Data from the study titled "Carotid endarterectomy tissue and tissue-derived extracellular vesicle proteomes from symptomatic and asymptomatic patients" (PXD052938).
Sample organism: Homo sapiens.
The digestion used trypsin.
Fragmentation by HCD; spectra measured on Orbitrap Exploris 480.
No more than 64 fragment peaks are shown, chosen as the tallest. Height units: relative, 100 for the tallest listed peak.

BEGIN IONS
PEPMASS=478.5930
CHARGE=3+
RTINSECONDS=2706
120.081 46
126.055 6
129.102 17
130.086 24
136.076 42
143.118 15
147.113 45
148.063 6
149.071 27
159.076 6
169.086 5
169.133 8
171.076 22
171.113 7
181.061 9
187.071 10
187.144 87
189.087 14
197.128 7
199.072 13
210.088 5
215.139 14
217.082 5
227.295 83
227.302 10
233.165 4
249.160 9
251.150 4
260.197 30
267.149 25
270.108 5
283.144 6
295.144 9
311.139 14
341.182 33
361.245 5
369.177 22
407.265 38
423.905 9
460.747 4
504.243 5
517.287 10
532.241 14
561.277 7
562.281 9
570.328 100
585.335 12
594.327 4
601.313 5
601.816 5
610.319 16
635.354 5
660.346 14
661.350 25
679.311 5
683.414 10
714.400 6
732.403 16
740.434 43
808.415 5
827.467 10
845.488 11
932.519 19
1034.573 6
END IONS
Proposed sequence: TLGETSLFSHLTK
Confidence in the match: confident, 98%
Runners-up: none found
Chemical formula: C64H104N16O21
Error: +0.7 ppm
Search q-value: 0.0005
Source protein: Toll-like receptor 2 (TLR2, O60603)
Protein's organism: Homo sapiens
Stretches of unproven order: T1-L2, G3-E4, S9-H10, L11-T12
Peak assignments: 147.113 = y1; 361.245 = y3; 585.335 = y5; 732.403 = y6; 845.488 = y7; 932.519 = y8; 517.287 = y9++; 610.319 = y11++; 215.139 = b2; 129.102 = y1-H2O; 130.086 = y1-NH3; 714.400 = y6-H2O; 601.313 = y11-H2O++; 197.128 = b2-H2O; 187.144 = a2; 120.081 = imm(F); 601.816 = y11-H2O++ iso1